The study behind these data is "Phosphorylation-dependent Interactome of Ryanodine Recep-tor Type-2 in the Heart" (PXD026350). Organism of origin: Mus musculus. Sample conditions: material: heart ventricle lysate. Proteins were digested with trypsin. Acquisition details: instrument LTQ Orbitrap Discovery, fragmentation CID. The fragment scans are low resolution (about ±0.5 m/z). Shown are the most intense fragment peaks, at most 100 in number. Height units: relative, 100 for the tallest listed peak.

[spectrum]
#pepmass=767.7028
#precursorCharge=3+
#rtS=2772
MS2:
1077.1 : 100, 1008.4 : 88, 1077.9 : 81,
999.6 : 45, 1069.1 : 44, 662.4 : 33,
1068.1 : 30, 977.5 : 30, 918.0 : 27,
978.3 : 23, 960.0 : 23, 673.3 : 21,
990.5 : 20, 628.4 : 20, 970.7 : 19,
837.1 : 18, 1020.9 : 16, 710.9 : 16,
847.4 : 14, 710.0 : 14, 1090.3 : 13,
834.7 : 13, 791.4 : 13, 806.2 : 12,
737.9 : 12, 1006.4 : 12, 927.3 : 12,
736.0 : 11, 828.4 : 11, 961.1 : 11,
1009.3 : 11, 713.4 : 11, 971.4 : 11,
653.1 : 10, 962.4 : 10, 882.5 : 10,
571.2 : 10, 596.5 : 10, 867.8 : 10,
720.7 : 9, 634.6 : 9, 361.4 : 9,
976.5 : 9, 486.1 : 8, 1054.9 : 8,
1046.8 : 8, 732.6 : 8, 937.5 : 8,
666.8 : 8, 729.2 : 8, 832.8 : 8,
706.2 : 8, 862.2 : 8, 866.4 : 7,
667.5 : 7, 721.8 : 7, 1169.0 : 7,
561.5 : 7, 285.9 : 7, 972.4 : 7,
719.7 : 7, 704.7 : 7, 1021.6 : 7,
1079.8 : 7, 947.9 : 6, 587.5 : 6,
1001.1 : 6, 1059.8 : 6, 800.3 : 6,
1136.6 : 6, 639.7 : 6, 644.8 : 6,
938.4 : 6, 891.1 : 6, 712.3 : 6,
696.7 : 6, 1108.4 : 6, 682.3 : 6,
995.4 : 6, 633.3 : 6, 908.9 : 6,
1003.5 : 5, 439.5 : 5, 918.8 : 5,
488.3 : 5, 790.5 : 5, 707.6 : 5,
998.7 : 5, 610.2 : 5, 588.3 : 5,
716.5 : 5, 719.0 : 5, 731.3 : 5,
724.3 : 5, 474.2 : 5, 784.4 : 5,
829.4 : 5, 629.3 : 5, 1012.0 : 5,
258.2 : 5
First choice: [Carbamidomethyl]-DLYANNVLSGGTTM[Oxidation]YPGIADR, about even, 55%; alternatively D[Carbamidomethyl]LYANNVLSGGTTM[Oxidation]YPGIADR, less likely, 15%
Localization is not certain.
Observed mass: 2300.087 Da
Matched peaks (best match):
ion	m/z
y19^2	1008.4
y19-18^2	999.6
y13-18^2	662.4
b13-18^2	673.3
y6	628.4
b7	847.4
y16^2	834.7
y7	791.4
b19^2	1006.4
y18^2	927.3
b15-18^2	828.4
y10^2	571.2
b20-18^2	1054.9
y4	474.2
y6+i	629.3
a2	258.2